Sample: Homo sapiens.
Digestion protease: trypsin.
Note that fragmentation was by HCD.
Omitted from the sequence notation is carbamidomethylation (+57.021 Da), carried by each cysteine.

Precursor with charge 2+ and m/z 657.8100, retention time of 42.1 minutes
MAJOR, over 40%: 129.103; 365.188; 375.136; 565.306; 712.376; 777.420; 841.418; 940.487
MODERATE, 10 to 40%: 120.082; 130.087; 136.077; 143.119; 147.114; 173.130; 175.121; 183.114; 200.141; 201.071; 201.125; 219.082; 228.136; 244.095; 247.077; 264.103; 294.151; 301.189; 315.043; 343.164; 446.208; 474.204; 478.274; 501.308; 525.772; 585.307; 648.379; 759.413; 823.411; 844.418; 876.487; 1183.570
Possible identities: {"MDQVEFSIAM(ox)K": "99%"}
Formula: C56H91N13O19S2 | Calculated monoisotopic mass: 1313.5996 Da | Mass error: +4.5 ppm | Bonds covered: 10 of 10 | Source protein: Intersectin-1 (ITSN1, Q15811) | Residues: 73-83 | Taxon: Homo sapiens
Matched peaks: 120.082 is imm F, 129.103 is y1-H2O+, 130.087 is y1-NH3+, 147.114 is y1+, 173.130 is int SI-CO, 183.114 is int SI-H2O, 200.141 is int QV-CO, 201.125 is int SI, 219.082 is a2+, 228.136 is int QV, 244.095 is int DQ, 247.077 is b2+, 294.151 is y2+, 301.189 is y3-CH4SO+, 343.164 is int DQV, 365.188 is y3+, 375.136 is b3+, 446.208 is a4+, 474.204 is b4+, 478.274 is y4+, 501.308 is y5-CH4SO+, 525.772 is y9-H2O++, 565.306 is y5+, 648.379 is y6-CH4SO+, 712.376 is y6+, 777.420 is y7-CH4SO+, 823.411 is y7-H2O+, 841.418 is y7+, 876.487 is y8-CH4SO+, 940.487 is y8+, 1183.570 is y10+